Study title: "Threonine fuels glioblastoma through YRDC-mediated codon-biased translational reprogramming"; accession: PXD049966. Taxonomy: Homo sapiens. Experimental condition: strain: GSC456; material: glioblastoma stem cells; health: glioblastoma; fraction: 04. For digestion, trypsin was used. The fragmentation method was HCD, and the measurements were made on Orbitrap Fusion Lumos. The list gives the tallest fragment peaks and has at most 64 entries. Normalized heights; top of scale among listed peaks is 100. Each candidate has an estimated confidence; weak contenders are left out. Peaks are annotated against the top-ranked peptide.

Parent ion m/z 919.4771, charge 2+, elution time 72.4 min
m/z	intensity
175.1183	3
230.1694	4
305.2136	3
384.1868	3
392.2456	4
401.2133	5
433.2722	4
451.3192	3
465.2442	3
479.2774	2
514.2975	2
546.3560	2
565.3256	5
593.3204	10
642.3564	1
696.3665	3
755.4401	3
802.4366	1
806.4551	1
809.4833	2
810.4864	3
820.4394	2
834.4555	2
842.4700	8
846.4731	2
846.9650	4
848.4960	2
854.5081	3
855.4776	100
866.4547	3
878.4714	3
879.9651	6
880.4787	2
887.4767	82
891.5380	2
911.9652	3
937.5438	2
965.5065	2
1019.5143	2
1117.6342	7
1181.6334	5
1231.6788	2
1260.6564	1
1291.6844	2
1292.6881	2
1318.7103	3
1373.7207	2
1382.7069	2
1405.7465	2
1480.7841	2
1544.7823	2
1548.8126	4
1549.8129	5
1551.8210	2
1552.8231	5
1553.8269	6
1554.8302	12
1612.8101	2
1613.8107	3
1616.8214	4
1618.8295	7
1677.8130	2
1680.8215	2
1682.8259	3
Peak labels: 175.1183 is y1, 401.2133 is y3, 514.2975 is y4, 642.3564 is y5, 755.4401 is y6, 854.5081 is y7, 392.2456 is b1, 479.2774 is b2, 593.3204 is b3, 384.1868 is y3-NH3, 937.5438 is y8-CH4SO, 1181.6334 is y10-CH4SO, 1382.7069 is y12-CH4SO, 1019.5143 is b7-CH4SO, 1260.6564 is b9-CH4SO, 565.3256 is a3, 887.4767 is precursor-CH4SO²⁺, 305.2136 is cleaved tag
Likeliest peptide: [TMTpro]-SSNPM[Oxidation]M[Oxidation]VLQLPER (fairly confident)
Mods: a TMTpro tag on the N-terminus, oxidation on M5 and oxidation on M6
Intensity explained: 36%
Backbone bonds with an ion: 9 of 12
Source protein: mRNA export factor RAE1 (RAE1, P78406)
Protein positions: 160-172
Order not fixed by the main ion series: P4-M6, P11-E12